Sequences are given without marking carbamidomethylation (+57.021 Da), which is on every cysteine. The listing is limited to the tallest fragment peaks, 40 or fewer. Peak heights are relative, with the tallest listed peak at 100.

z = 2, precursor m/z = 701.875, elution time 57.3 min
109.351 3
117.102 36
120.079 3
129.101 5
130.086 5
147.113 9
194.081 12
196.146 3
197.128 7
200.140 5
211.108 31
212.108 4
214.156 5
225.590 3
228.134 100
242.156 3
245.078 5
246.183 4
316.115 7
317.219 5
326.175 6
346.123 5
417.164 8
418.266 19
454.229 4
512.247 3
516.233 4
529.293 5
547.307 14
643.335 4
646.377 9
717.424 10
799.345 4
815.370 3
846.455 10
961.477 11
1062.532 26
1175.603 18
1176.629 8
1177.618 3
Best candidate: VQITDEAVETAVK 99%
Mods: none; Formula: C60H103N15O23; Calculated mass: 1401.7351 Da; Intensity explained: 71%; Backbone bonds with an ion: 10 of 12; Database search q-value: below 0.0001; From protein: ATP-dependent Clp protease, ATP-binding subunit (SPD_2022, A0A0H2ZP24); Residues: 391-403; Neutral mass: 1401.735 Da; Stretches of unproven order: V1-Q2, E6-A7
Matched peaks: y1-18 at 129.101, y1-17 at 130.086, y1 at 147.113, a2 at 200.140, b2-17 at 211.108, b2 at 228.134, internal DE at 245.078, y2 at 246.183, internal DEA at 316.115, y3 at 317.219, internal TDE at 346.123, internal TDEA at 417.164, y4 at 418.266, y5-18 at 529.293, y5 at 547.307, y12-18^2 at 643.335, y6 at 646.377, y8 at 846.455, y9 at 961.477, y10 at 1062.532, y11 at 1175.603

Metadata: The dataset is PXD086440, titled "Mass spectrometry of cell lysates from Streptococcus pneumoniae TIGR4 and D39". Species in the dataset: Streptococcus pneumoniae TIGR4 and Streptococcus pneumoniae D39. Digestion of the proteins employed trypsin. The experiment used Q Exactive HF as its mass spectrometer.